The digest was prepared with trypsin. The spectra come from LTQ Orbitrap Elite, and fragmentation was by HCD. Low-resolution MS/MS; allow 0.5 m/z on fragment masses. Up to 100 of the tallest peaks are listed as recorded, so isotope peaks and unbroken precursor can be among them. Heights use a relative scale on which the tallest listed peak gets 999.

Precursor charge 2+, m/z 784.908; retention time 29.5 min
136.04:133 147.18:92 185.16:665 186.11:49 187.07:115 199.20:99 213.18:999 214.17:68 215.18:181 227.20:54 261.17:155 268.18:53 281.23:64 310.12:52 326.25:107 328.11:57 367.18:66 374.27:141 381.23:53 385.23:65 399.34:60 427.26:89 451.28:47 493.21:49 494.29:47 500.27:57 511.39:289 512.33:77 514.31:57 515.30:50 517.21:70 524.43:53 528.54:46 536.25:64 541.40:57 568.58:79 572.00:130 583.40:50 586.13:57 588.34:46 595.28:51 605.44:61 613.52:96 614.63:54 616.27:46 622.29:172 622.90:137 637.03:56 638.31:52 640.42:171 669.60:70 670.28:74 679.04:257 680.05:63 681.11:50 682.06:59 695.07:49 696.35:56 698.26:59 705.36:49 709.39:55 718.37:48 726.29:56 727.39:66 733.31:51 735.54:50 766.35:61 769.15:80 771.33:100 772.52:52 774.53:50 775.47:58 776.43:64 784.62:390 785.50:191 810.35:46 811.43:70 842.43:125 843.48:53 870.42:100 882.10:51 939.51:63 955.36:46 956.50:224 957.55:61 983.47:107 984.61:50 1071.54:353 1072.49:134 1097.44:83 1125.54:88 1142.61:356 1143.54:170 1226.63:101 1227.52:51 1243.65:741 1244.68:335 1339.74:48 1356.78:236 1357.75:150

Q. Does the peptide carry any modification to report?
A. No modification to report.

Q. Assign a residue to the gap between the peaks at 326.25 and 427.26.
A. Peak-to-peak difference 101.01; matches threonine (T), residue mass 101.05.

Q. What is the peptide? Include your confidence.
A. VLITADNAMEHLNK
Reliability: very high, 99%
Runners-up: none found

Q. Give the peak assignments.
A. {"147.18": "y(1)", "185.16": "a(2)", "213.18": "b(2)", "261.17": "y(2)", "326.25": "b(3)", "374.27": "y(3)", "399.34": "a(4)", "427.26": "b(4)", "511.39": "y(4)", "512.33": "y(4) isotope", "536.25": "y(9)++", "572.00": "y(10)++", "613.52": "b(6) or y(11)-H2O++", "622.29": "y(11)++ or y(5)-H2O", "640.42": "y(5)", "679.04": "y(12)++", "709.39": "b(7)-H2O", "727.39": "b(7)", "735.54": "y(13)++", "771.33": "y(6)", "772.52": "y(6) isotope", "842.43": "y(7)", "843.48": "y(7) isotope", "939.51": "y(8)-NH3", "956.50": "y(8)", "957.55": "y(8) isotope", "1071.54": "y(9)", "1072.49": "y(9) isotope", "1125.54": "y(10)-NH3", "1142.61": "y(10)", "1143.54": "y(10) isotope", "1226.63": "y(11)-NH3", "1227.52": "y(11)-NH3 isotope", "1243.65": "y(11)", "1244.68": "y(11) isotope", "1339.74": "y(12)-NH3", "1356.78": "y(12)", "1357.75": "y(12) isotope"}

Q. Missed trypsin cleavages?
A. The peptide contains none.

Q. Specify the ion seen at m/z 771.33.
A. At m/z 771.33: y(6), corresponding to the last 6 residues (MEHLNK), charge 1+.

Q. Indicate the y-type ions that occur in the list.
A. y1, y2, y3, y4, y5, y6, y7, y8, y9, y10, y11, y12 and y13.

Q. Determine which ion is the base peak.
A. m/z 213.18 = b(2); the first 2 residues (VL), charge 1+.